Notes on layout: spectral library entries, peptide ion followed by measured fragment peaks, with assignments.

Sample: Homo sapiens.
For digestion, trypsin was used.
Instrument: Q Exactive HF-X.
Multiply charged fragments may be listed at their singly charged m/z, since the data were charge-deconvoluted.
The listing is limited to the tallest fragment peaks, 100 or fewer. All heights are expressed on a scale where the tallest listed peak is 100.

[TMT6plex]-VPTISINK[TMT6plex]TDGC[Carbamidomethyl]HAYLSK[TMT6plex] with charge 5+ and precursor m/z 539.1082
mz 110.07 abund 58 (H immonium)
mz 120.08 abund 4
mz 133.04 abund 3 (C(cam) immonium)
mz 136.08 abund 12 (Y immonium)
mz 173.13 abund 18 (internal-IS-28)
mz 173.15 abund 6
mz 175.12 abund 10
mz 175.16 abund 2
mz 176.16 abund 4
mz 181.11 abund 2 (internal-HA-28)
mz 183.11 abund 5 (internal-IS-18)
mz 186.15 abund 3
mz 188.16 abund 3
mz 201.12 abund 8 (internal-IS)
mz 209.10 abund 7 (internal-HA)
mz 214.35 abund 7
mz 218.06 abund 3 (internal-GC[Carbamidomethyl])
mz 230.17 abund 100 (intact tag)
mz 241.17 abund 8
mz 248.18 abund 3
mz 258.15 abund 3
mz 301.24 abund 23 (a1)
mz 313.24 abund 5
mz 315.26 abund 2
mz 329.24 abund 71 (b1)
mz 330.27 abund 3
mz 343.26 abund 5
mz 355.12 abund 4 (internal-GC[Carbamidomethyl]H)
mz 376.28 abund 46 (y1)
mz 382.21 abund 4
mz 384.22 abund 3
mz 385.22 abund 4
mz 386.26 abund 4
mz 426.29 abund 5 (b2)
mz 432.23 abund 5
mz 440.74 abund 6
mz 456.34 abund 7
mz 463.31 abund 39 (y2)
mz 472.31 abund 10 (internal-NK[TMT6plex])
mz 475.35 abund 5
mz 483.31 abund 8
mz 489.36 abund 5
mz 499.35 abund 8 (a3)
mz 509.33 abund 26 (b3-18)
mz 526.36 abund 4
mz 527.34 abund 61 (b3)
mz 532.98 abund 4
mz 566.43 abund 3
mz 576.39 abund 29 (y3)
mz 588.43 abund 4
mz 594.42 abund 6
mz 612.43 abund 5 (a4)
mz 619.40 abund 5
mz 628.39 abund 4
mz 633.37 abund 4
mz 640.43 abund 15 (b4)
mz 676.43 abund 7
mz 688.39 abund 7 (internal-NK[TMT6plex]TD)
mz 709.45 abund 14 (b5-18)
mz 727.46 abund 14 (b5)
mz 733.45 abund 12
mz 739.46 abund 43 (y4)
mz 750.43 abund 2
mz 792.48 abund 4 (y5-18)
mz 802.47 abund 6
mz 810.50 abund 27 (y5)
mz 820.48 abund 24
mz 877.44 abund 3
mz 881.48 abund 8
mz 888.50 abund 6
mz 905.44 abund 4
mz 947.56 abund 10 (y6)
mz 999.49 abund 3
mz 1014.50 abund 10
mz 1036.70 abund 4
mz 1042.50 abund 7
mz 1065.64 abund 9
mz 1077.56 abund 2
mz 1085.54 abund 3
mz 1105.56 abund 4
mz 1113.53 abund 9
mz 1127.58 abund 4
mz 1135.76 abund 5
mz 1164.61 abund 5 (y8)
mz 1179.73 abund 10
mz 1184.75 abund 8
mz 1214.62 abund 11
mz 1225.61 abund 3
mz 1242.61 abund 5
mz 1285.66 abund 3
mz 1313.65 abund 7
mz 1320.73 abund 5
mz 1341.79 abund 6
mz 1380.68 abund 3 (y10)
mz 1429.79 abund 3
mz 1460.85 abund 41
mz 1596.91 abund 5
mz 1616.97 abund 32
mz 1851.99 abund 10 (y12)
mz 2052.10 abund 10 (y14)
Estimated probability: 99%